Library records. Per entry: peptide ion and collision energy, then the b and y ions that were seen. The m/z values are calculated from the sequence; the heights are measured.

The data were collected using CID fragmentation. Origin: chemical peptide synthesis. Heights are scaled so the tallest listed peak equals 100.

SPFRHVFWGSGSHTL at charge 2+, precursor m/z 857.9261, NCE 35
329.661 2 y7++
332.160 2 b3+
370.208 11 y3+
422.701 4 y8++
488.262 16 b4+
496.235 7 y9++
514.262 7 y5+
529.272 4 b8++
545.769 5 y10++
557.783 5 b9++
601.294 11 y6+
614.299 11 y11++
625.320 22 b5+
629.809 4 b11++
658.315 47 y7+
673.325 4 b12++
692.349 20 y12++
724.389 91 b6+
741.855 91 b13++
765.884 45 y13++
792.379 100 b14++
814.410 53 y14++
844.395 44 y8+
871.457 53 b7+
991.463 58 y9+
1057.537 85 b8+
1090.532 18 y10+
1114.558 38 b9+
1201.590 7 b10+
1227.591 15 y11+
1258.612 20 b11+
1345.644 27 b12+
1383.692 5 y12+
1530.760 5 y13+

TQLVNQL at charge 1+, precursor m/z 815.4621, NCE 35
230.114 3 b2+
260.160 5 y2+
343.198 27 b3+
374.203 38 y3+
442.266 25 b4+
473.272 19 y4+
556.309 39 b5+
586.356 54 y5+
684.367 100 b6+
714.414 1 y6+

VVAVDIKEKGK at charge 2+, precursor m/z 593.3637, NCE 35
199.144 19 b2+
204.134 8 y2+
270.181 22 b3+
332.229 11 y3+
351.729 3 y6++
369.250 5 b4+
409.243 5 y7++
458.777 16 y8++
461.272 16 y4+
484.277 11 b5+
494.295 100 y9++
520.311 8 b10++
543.830 27 y10++
702.451 22 y6+
817.478 43 y7+
854.498 14 b8+
916.546 16 y8+
982.593 11 b9+
987.583 46 y9+
1039.615 5 b10+